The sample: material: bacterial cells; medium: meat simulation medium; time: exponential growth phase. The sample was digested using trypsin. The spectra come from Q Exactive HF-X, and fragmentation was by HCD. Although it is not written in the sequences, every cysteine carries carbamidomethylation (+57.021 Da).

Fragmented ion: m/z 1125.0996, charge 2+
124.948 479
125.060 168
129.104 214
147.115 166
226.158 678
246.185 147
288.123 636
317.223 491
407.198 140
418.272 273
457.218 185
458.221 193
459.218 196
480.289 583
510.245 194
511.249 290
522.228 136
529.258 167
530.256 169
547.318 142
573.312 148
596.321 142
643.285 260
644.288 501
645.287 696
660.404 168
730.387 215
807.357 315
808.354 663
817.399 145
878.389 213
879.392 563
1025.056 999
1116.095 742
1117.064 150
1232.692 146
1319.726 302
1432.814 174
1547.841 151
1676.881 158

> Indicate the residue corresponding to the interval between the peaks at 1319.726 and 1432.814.
Gap: 113.088 | Match: leucine or isoleucine (L/I) | Residue mass: 113.084

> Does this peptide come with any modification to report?
None to report.

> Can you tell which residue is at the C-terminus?
Lysine [K].

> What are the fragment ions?
y1 at 147.115 | y3 at 317.223 | y4 at 418.272 | y5 at 547.318 | y6 at 660.404 | y11 at 1232.692 | y12 at 1319.726 | y13 at 1432.814 | y14 at 1547.841 | y15 at 1676.881 | y18 2+ at 1025.056 | b5 at 573.312 | y1-H2O at 129.104 | p-H2O 2+ at 1116.095 | internal ETG at 288.123 | internal PKFEDL at 730.387

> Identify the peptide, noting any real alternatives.
1) EAPKFEDLSTQTEILETGIK - very strong, 99%

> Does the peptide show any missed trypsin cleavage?
Yes, 1: after K4.

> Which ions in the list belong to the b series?
b5.

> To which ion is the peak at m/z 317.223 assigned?
The m/z 317.223 peak is y3, meaning the last 3 residues (GIK), charge 1+.

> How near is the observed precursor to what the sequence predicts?
The mass error is +16.5 ppm, as the calculated m/z is 1125.0810.